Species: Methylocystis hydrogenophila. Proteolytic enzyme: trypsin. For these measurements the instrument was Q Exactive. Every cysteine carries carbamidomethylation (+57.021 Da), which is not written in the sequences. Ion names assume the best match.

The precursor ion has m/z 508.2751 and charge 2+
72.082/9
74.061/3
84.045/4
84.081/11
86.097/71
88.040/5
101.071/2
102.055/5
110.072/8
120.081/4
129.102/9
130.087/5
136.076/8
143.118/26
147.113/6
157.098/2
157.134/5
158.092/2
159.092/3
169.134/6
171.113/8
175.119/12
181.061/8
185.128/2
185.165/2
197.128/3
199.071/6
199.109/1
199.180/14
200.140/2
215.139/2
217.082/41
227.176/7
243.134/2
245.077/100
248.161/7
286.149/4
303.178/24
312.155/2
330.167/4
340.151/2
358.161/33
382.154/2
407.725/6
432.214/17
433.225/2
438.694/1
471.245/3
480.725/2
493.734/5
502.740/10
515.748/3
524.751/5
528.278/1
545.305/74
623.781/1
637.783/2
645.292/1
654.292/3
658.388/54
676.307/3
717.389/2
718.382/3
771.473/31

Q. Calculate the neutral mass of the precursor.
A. A neutral mass of 1014.536 Da follows from (m/z − 1.00728) × 2.

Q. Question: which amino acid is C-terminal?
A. R, arginine.

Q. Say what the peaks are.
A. 175.12 y1 +R, 303.18 y2 +Q, 545.31 y4 +IE, 658.39 y5 +I, 771.47 y6 +L, 245.08 b2 +DE, 358.16 b3 +L, 471.25 b4 +I, 158.09 y1-NH3, 286.15 y2-NH3, 528.28 y4-NH3, 340.15 b3-H2O, 88.04 a1, 217.08 a2, 330.17 a3, 199.18 int LI-CO, 215.14 int EL-CO, 227.18 int LI, 243.13 int EL, 84.05 imm E-H2O, 86.10 imm L/I, 101.07 imm Q, 102.06 imm E

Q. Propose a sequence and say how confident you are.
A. DELIIEQR (confidence 99%)

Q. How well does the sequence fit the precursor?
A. +1.1 ppm, based on a calculated m/z of 508.2746.